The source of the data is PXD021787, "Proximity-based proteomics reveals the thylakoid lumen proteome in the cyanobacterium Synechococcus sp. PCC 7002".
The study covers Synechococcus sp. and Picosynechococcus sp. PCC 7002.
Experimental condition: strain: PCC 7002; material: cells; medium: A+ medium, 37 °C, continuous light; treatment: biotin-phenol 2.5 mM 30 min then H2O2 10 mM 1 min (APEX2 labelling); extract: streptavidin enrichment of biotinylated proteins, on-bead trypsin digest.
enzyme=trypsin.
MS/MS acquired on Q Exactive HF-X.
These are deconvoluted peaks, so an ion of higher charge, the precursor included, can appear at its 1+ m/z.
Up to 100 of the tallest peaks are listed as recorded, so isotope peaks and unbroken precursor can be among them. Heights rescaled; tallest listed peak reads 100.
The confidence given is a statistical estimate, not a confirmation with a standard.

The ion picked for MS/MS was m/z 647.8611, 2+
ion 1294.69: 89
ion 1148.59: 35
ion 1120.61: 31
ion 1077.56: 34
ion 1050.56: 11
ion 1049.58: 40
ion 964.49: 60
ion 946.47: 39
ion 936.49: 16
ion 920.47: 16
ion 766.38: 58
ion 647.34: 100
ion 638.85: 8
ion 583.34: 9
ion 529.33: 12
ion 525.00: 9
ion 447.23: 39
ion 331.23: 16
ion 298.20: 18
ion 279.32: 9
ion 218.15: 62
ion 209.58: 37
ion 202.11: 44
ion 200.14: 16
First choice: ELRGFYPTLAK (almost certain)
Monoisotopic mass: 1293.7081 Da
Mass error: -0.4 ppm
Bonds covered: 5 of 10
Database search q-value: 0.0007
Source protein: Photosystem II extrinsic protein U (psbU, P74765)
Residues: 72-82
Precursor neutral mass: 1293.708 Da
Assigned peaks: 218.15 y2, 331.23 y3, 529.33 y5, 583.34 y10^2, 766.38 b6, 964.49 b8, 1077.56 b9, 1148.59 b10, 200.14 y2-18, 946.47 b8-18, 936.49 a8, 1049.58 a9, 1120.61 a10, 638.85 p-18^2